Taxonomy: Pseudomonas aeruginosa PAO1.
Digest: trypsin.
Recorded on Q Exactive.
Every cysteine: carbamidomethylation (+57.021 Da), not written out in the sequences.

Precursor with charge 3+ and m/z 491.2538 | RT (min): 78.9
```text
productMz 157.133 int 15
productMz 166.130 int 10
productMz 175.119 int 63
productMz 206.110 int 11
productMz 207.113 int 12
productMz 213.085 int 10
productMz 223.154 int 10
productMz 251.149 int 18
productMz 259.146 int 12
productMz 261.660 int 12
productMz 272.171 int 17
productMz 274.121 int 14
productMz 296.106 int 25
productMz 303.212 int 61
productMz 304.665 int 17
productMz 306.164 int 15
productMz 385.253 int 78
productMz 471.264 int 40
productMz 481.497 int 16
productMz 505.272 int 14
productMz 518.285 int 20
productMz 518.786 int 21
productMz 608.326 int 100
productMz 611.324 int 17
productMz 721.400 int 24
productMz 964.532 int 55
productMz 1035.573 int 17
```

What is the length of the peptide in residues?
It has 13 residues.

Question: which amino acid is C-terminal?
Arginine, written R.

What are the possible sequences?
LCYAGSVLHAQPR
Confidence: very strong, 99%

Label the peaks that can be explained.
608.326 [y5], 175.119 [y1], 964.532 [y9], 471.264 [y4], 721.400 [y6], 518.786 [y10(2+) 13C], 518.285 [y10(2+)], 251.149 [int. LH], 272.171 [y2], 1035.573 [y10], 304.665 [y5(2+)], 274.121 [b2], 223.154 [int. LH-28]